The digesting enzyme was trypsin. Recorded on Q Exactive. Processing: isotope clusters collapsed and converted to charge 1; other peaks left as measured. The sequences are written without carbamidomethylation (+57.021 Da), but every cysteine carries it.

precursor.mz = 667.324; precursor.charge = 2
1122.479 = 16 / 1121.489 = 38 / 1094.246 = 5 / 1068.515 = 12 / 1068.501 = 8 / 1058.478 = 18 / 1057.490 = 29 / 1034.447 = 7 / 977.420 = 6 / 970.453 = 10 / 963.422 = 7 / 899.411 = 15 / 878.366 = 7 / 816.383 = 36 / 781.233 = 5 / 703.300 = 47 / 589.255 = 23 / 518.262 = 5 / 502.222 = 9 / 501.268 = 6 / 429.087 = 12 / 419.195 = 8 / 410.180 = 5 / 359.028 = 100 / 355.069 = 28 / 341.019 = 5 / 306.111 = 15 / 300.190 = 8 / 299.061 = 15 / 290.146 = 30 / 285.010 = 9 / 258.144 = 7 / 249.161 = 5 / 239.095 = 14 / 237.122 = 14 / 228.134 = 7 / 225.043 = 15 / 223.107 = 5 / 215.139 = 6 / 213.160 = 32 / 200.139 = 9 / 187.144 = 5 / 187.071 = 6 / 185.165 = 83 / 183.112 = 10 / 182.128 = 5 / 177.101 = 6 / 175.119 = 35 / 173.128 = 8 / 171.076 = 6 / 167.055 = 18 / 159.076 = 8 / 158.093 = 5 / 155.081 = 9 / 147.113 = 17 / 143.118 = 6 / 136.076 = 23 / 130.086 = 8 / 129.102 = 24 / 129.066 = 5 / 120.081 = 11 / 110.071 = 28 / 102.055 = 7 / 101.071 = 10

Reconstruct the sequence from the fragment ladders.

Precursor m/z = 667.324, charge = 2+, neutral mass = 1332.633 Da.

Start at 19.018 (water plus a proton) and follow the y series from the C-terminus:
y1 175.119: +156.101 = R
y2 290.146: +115.027 = D
y4 502.222: +212.076 = perhaps D + P (order unknown)
y5 589.255: +87.033 = S
y6 703.300: +114.045 = N
y7 816.383: +113.083 = L/I
y8 963.422: +147.039 = M(+15.99)
y9 1034.447: +71.025 = A
y10 1121.489: +87.042 = S
MH+ minus the last y ion: 212.15 = perhaps L/I + V (order unknown)

The b series is read from the N-terminus and starts from a proton (1.007):
b2 213.160: +212.153 = perhaps L/I + V (order unknown)
b3 300.190: +87.030 = S
b5 518.262: +218.072 = perhaps A + M(+15.99), or M + S (order unknown)

Result: [212.153]SAM[+15.9949]LNS[212.076]DR, incomplete where a mass is shown. Each L may be isoleucine.

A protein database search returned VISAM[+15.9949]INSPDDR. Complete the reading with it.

212.153 Da is VI, whose residues add up to 212.152.
212.076 Da is PD, whose residues add up to 212.080.
The peptide's calculated mass is 1332.634 Da.

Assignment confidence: secure, 99%
Peak identities:
y1-NH3 158.093
y1 175.119
a2 185.165
b2 213.160
y2 290.146
b3 300.190
SAM[+15.9949] internal 306.111
ISAM[+15.9949] internal 419.195
y4 502.222
b5 518.262
y5 589.255
y6 703.300
y7 816.383
y8 963.422
y9-CH4SO 970.453
y9 1034.447
y10-CH4SO 1057.490
y10 1121.489